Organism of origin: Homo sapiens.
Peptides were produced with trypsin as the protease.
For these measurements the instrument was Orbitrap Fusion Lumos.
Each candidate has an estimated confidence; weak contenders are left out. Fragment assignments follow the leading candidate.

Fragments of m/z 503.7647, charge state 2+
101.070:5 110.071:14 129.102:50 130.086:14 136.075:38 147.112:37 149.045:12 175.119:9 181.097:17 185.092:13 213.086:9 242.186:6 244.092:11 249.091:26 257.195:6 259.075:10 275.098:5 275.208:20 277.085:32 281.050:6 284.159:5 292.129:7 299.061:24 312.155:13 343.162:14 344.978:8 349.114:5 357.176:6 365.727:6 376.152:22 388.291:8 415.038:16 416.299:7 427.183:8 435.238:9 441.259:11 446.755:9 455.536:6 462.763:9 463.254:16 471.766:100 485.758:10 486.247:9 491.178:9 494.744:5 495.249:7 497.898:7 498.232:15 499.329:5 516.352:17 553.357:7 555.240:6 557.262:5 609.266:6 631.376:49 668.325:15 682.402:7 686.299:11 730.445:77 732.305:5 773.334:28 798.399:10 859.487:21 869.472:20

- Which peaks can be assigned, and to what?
  101.070 (immonium Q), 129.102 (y1-H2O), 130.086 (y1-NH3), 147.112 (y1), 213.086 (b2-CH4SO), 249.091 (a2), 257.195 (y2-H2O), 259.075 (b2-H2O), 275.208 (y2), 277.085 (b2), 312.155 (b3-CH4SO), 343.162 (int VDQ), 357.176 (int DQL), 365.727 (y6(2+)), 376.152 (b3), 388.291 (y3), 427.183 (b4-CH4SO), 471.766 (precursor-CH4SO(2+)), 491.178 (b4), 495.249 (precursor-NH3(2+)), 499.329 (y4-NH3), 516.352 (y4), 555.240 (b5-CH4SO), 631.376 (y5), 668.325 (b6-CH4SO), 730.445 (y6), 859.487 (y7)

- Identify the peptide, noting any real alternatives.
    M[+15.9949]EVDQLKK, 0.99

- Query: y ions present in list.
  y1, y2, y3, y4, y5, y6 and y7.

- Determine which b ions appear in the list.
  b2, b3 and b4.

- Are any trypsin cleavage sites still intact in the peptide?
  Missed after K7; count 1.

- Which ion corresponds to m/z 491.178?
  m/z 491.178 is due to b4, that is, the first 4 residues (MEVD), charge 1+.